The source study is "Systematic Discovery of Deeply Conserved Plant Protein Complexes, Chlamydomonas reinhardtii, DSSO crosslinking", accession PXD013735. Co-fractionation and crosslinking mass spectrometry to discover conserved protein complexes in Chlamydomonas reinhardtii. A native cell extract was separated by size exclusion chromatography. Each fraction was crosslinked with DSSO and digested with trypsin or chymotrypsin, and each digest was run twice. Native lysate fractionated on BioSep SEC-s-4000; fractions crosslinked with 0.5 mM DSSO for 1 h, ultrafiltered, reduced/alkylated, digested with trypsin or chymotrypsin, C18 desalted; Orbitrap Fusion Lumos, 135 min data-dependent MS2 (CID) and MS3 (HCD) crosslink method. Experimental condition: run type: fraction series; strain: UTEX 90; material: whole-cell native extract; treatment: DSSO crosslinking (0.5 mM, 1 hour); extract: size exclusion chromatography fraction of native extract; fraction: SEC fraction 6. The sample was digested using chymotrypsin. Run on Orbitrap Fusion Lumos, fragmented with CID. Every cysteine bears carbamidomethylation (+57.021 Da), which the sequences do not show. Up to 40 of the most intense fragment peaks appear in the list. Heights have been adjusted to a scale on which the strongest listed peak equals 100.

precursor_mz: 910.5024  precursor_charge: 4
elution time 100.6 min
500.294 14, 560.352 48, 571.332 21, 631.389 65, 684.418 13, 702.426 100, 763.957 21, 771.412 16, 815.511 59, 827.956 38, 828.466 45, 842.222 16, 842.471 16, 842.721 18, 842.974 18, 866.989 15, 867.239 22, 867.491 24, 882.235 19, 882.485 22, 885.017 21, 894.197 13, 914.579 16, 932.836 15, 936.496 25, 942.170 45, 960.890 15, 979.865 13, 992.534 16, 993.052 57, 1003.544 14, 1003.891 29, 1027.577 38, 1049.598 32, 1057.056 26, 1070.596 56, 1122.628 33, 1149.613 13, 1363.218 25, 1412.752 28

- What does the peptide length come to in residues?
  35 residues in total.

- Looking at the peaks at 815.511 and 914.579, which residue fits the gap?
  The interval measures 99.068 and matches valine (V), residue mass 99.068.

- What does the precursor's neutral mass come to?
  3637.980 Da, which is the difference m/z − 1.00728 multiplied by 4.

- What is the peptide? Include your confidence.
  SSVGVEAEAEKVNKLISELEGKNLAEVIAAGRSKL
Confidence in the match: very high, 99%

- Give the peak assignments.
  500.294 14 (?), 560.352 48 (y5), 571.332 21 (?), 631.389 65 (y6), 684.418 13 (y7-H2O), 702.426 100 (y7), 763.957 21 (y15^2), 771.412 16 (b15^2), 815.511 59 (y8), 827.956 38 (b16^2), 828.466 45 (?), 842.222 16 (y32^4), 842.471 16 (y32^4 isotope), 842.721 18 (y32^4 2nd isotope), 842.974 18 (y32^4 3rd isotope), 866.989 15 (y33^4), 867.239 22 (y33^4 isotope), 867.491 24 (y33^4 2nd isotope), 882.235 19 (?), 882.485 22 (?), 885.017 21 (y17^2), 894.197 13 (y25^3), 914.579 16 (y9), 932.836 15 (?), 936.496 25 (?), 942.170 45 (b27^3), 960.890 15 (y27^3), 979.865 13 (b28^3), 992.534 16 (b19^2), 993.052 57 (y19^2), 1003.544 14 (b29^3), 1003.891 29 (?), 1027.577 38 (y29^3), 1049.598 32 (y20^2), 1057.056 26 (b20^2), 1070.596 56 (y30^3), 1122.628 33 (y32^3), 1149.613 13 (b22^2), 1363.218 25 (b26^2), 1412.752 28 (b27^2)